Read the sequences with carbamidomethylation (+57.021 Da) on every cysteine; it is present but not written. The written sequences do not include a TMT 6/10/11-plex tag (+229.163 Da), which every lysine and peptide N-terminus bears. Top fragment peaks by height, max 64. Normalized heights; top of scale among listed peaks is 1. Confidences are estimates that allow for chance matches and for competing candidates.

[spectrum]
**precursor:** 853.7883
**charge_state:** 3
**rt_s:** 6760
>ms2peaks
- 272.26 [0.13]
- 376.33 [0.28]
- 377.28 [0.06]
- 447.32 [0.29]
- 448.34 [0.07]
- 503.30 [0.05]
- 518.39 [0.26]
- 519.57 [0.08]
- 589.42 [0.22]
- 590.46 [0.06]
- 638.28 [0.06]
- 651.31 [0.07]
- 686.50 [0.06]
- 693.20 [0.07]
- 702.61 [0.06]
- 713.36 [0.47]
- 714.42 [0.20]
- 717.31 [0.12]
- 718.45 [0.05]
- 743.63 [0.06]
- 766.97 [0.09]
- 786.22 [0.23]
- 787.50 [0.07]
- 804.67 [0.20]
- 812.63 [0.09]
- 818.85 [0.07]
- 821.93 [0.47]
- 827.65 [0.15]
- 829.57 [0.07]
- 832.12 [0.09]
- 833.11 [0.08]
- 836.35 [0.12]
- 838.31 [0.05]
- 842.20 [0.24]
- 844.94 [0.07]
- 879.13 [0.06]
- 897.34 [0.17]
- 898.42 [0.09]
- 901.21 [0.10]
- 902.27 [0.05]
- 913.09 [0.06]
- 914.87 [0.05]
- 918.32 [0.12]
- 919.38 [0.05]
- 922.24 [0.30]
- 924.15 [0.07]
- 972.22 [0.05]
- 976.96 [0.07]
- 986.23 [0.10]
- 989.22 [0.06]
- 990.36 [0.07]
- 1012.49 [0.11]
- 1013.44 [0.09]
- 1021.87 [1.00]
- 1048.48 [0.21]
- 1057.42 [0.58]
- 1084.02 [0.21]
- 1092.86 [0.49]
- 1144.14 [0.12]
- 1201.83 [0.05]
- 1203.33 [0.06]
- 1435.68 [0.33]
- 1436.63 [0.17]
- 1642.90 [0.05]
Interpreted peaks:
376.33 y1
377.28 y1 iso1
447.32 y2
448.34 y2 iso1
503.30 b3
518.39 y3
519.57 y3 iso1
589.42 y4
590.46 y4 iso1
693.20 b12^2+
713.36 b5
714.42 b5 iso1
717.31 y5
718.45 y5 iso1
786.22 b14^2+
787.50 y6-17
804.67 y6
812.63 b15-18^2+
832.12 y15^2+
897.34 b7
898.42 b7 iso1
913.09 b17-18^2+
914.87 y17-18^2+
918.32 y7
919.38 y7 iso1
922.24 b17^2+
924.15 y17^2+
976.96 b18-18^2+
986.23 b18^2+
1012.49 b19-18^2+
1021.87 b19^2+
1048.48 b20-18^2+ or b20-17^2+
1057.42 b20^2+
1084.02 b21-18^2+ or b21-17^2+
1092.86 b21^2+
Assignment: VSSPLPSPSAMTDAANSQAAAK
Estimated confidence: very strong
Close rivals: none in contention
Formula: C103[13C]8H185N27[15N]2O37S; Theoretical neutral mass: 2558.3416 Da; Share of listed intensity explained: 68%; Backbone bonds with an ion: 12 of 21; Source protein: Transcriptional repressor p66-beta (GATAD2B, Q8WXI9); Residues the ladder does not order: V1-S3, P4-L5, P6-S7, P8-T12, D13-A14

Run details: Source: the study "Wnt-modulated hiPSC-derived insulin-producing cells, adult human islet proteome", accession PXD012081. Sample organism: Homo sapiens. Sample details: run type: fraction series; material: hiPSC-derived pancreatic endocrine cells and adult pancreatic islets (mixed in TMT pool); extract: basic pH reversed-phase peptide fraction. The proteins had been digested by trypsin. Fragmentation: CID; instrument: Orbitrap Fusion. Fragments were measured at unit resolution, so match them within 0.5 m/z.